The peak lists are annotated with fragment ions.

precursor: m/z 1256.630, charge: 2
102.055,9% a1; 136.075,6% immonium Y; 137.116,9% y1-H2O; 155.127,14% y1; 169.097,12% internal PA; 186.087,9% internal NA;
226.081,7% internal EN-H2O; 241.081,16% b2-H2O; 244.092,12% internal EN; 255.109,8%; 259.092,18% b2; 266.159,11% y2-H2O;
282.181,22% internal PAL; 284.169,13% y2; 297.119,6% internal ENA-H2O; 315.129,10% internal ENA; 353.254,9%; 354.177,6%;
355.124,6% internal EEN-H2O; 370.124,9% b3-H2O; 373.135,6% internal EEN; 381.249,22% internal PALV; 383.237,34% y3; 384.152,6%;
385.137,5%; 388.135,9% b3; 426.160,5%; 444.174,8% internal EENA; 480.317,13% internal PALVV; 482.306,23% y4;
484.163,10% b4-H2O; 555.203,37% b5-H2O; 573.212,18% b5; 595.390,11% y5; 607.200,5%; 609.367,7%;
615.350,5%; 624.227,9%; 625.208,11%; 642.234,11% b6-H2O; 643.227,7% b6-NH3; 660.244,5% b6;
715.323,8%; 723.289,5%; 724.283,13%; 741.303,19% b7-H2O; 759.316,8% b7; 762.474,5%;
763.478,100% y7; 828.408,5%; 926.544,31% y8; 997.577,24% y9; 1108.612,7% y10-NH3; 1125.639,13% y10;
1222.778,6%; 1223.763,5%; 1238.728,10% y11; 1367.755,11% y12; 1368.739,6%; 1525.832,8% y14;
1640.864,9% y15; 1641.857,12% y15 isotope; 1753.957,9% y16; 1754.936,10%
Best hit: EEENASVIDSAELQAYPALVVEK(+8) (99%)
Modified residues: a heavy SILAC label on K23 | Monoisotopic mass: 2511.2472 Da | Intensity explained: 82% | Bonds covered: 18 of 22 | Protein: DNA-dependent protein kinase catalytic subunit (PRKDC, P78527) | Precursor neutral mass: 2511.245 Da | Stretches of unproven order: N4-A5, S10-A11, P17-A18

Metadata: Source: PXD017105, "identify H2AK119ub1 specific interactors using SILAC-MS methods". The sample under study is from Homo sapiens. The sample: strain: HEK293T; material: nuclear extract pull-down; extract: mononucleosome pull-down, in-gel digest; bait: H2AK119ub1 mononucleosome and unmodified H2A mononucleosome mixed. Proteins were digested with trypsin. Spectra were recorded on Q Exactive using HCD fragmentation.